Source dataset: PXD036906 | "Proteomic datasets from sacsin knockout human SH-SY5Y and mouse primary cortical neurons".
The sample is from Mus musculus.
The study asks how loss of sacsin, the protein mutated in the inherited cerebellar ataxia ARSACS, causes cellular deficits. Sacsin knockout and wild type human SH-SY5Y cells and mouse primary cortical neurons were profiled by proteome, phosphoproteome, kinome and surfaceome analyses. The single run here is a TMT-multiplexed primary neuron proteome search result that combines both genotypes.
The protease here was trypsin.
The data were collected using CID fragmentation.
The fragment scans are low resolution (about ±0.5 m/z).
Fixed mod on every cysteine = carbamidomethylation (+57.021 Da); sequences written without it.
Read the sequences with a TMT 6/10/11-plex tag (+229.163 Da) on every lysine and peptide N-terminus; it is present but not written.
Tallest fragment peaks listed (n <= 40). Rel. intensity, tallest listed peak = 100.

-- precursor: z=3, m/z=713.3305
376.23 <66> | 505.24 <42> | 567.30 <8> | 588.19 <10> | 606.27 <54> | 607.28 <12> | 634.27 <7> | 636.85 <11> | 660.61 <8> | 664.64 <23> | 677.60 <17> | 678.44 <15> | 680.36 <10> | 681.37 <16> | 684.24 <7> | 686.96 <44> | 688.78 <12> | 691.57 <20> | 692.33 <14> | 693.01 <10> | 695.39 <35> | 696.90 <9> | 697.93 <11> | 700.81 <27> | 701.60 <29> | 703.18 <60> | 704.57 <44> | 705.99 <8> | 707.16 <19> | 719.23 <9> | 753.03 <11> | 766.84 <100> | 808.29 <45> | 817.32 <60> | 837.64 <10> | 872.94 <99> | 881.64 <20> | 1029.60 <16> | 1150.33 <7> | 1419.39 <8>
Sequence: TPEDGGY[Phospho]TCEITEK, tentative, 55%; T[Phospho]PEDGGYTCEITEK, doubtful, 30%; TPEDGGYT[Phospho]CEITEK, doubtful, 5%
Source protein: Microtubule-associated protein 1B (Map1b, P14873) | Protein positions: 1928-1941
Fragment matches (top candidate):
376.23	y(1)
505.24	y(2)
588.19	y(3)-H2O
606.27	y(3)
607.28	y(3) isotope
636.85	b(9)-H2O 2+
719.23	y(4)
766.84	b(11) 2+
808.29	b(12)-H2O 2+
817.32	b(12) 2+
872.94	b(13)-H2O 2+
881.64	b(13) 2+
1029.60	b(7)
1419.39	b(10)